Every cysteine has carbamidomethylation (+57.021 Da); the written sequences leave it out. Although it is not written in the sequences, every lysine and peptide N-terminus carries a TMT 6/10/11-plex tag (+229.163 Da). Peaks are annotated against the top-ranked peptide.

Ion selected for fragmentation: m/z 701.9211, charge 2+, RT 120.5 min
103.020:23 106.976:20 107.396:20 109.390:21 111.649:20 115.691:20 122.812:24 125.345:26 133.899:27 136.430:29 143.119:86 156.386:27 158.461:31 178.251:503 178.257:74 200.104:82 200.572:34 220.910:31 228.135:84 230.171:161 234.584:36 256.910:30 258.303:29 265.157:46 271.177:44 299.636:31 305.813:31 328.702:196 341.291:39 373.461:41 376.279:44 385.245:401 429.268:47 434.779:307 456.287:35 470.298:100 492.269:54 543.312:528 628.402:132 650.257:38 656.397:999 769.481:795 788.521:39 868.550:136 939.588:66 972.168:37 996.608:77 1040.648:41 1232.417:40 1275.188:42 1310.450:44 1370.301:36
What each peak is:
mz,ion
265.157,y2
429.268,b3
543.312,b4
656.397,b5
769.481,b6
868.550,b7
939.588,b8
996.608,b9
628.402,a5
200.104,int AGA
228.135,int NI
230.171,tag ion
ID: AGANILVAGAAVF
Probability correct: 99%
Modified residues: only the fixed ones
Formula: C62[13C]4H108N15[15N]O17
Theoretical neutral mass: 1401.8183 Da
Error: +6.7 ppm
Intensity explained: 53%
Bonds covered: 8 of 12
From protein: Ribulose-phosphate 3-epimerase (rpe, B8FS70)
Protein's organism: Desulfitobacterium hafniense
Peptide ends: one end was not made by the enzyme

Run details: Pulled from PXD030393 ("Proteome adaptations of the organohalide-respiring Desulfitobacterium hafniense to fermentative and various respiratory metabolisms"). In terms of species, the sample is from Desulfitobacterium hafniense DCB-2. Digestion was done with trypsin. Instrument: Orbitrap Fusion Lumos, HCD.